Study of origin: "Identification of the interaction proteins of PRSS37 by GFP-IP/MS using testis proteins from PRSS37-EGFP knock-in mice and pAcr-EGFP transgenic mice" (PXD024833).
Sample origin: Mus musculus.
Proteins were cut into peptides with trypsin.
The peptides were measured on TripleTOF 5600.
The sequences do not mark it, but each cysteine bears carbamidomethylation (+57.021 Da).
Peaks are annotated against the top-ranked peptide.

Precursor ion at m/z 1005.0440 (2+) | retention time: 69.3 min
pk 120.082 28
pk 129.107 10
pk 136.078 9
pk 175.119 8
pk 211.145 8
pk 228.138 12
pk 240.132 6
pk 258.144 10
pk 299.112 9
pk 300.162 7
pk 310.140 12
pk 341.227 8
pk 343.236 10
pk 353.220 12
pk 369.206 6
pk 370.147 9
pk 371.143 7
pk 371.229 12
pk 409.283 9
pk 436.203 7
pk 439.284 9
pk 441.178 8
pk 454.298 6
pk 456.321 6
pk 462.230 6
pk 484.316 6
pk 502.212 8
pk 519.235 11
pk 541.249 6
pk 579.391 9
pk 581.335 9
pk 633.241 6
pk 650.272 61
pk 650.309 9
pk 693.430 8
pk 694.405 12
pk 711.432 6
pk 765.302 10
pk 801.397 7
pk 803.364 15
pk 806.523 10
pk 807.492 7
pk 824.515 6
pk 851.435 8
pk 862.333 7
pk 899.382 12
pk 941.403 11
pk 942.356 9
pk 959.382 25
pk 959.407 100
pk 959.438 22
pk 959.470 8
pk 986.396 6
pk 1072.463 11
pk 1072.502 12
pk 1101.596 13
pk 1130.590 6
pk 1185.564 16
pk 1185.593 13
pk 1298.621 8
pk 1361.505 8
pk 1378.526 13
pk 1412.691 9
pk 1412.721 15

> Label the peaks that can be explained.
959.407: y8, 650.272: y5, 1185.564: y10, 353.220: b4-H2O, 371.229: b4, 1072.502: y9, 310.140: int. PPD, 694.405: b7-NH3, 941.403: y8-H2O, 519.235: y4, 343.236: a4, 765.302: y6, 806.523: b8-H2O, 258.144: b3, 579.391: b6-H2O, 1412.691: y12, 441.178: int. PPDM, 211.145: int. IP, 175.119: y1, 502.212: y4-NH3, 693.430: b7-H2O, 807.492: b8-NH3, 240.132: b3-H2O, 456.321: a5, 484.316: b5, 633.241: y5-NH3, 711.432: b7, 824.515: b8

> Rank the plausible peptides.
LGSILLNILIPPDMPCSR [99%]

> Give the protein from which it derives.
Nuclear pore complex protein Nup50 (Nup50l, Q3V2K7), residues 373 to 390.

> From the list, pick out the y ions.
y1, y4, y5, y6, y8, y9, y10 and y12.

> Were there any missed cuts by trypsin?
None.

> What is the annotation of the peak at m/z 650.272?
The annotation at m/z 650.272 is y5, which stands for the last 5 residues (MPCSR), charge 1+.